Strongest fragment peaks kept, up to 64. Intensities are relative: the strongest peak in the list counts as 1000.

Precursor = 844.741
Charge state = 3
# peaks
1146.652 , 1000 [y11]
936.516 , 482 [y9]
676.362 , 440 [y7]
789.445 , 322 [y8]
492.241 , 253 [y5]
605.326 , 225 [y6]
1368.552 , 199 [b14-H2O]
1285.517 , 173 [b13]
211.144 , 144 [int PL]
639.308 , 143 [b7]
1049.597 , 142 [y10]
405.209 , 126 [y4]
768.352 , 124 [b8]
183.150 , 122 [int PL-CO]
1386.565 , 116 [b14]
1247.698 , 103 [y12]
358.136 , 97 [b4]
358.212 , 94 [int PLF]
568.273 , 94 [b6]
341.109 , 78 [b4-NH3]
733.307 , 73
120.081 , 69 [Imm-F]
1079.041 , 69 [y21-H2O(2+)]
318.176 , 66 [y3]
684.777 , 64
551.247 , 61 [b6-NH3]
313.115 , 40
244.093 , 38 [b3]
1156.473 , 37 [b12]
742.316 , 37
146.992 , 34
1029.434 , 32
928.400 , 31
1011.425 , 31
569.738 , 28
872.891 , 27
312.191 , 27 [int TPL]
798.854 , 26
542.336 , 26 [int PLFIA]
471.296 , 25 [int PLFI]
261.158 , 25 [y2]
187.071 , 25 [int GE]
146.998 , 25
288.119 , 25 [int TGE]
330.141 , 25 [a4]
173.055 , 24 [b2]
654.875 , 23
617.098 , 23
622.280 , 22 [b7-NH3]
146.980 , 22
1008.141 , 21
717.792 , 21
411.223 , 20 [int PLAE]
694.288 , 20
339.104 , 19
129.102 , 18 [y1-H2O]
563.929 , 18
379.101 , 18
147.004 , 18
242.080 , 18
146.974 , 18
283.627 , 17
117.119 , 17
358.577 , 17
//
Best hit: N[Deamidated]GANPLAEDDTGETPLFIAISSGNK
Posterior probability: 0.95
Mods: deamidation on N1 | Monoisotopic mass: 2531.2027 Da | Matched intensity: 87% | Backbone bonds with an ion: 18 of 24 | Source protein: Uncharacterized protein (A0A913WVZ9) | Location: 66-90 | Organism: Exaiptasia diaphana | Precursor neutral mass: 2531.201 Da | Stretches of unproven order: N1-G2, P5-L6, D9-G12, N24-K25

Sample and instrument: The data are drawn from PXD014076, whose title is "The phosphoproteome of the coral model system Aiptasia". Sample: Exaiptasia diaphana. The sample: material: whole anemones; extract: TiO2 phosphopeptide enrichment after high pH fractionation. Protein digestion was performed with trypsin. Fragment m/z values are singly charged equivalents where a charge could be assigned, and as recorded otherwise.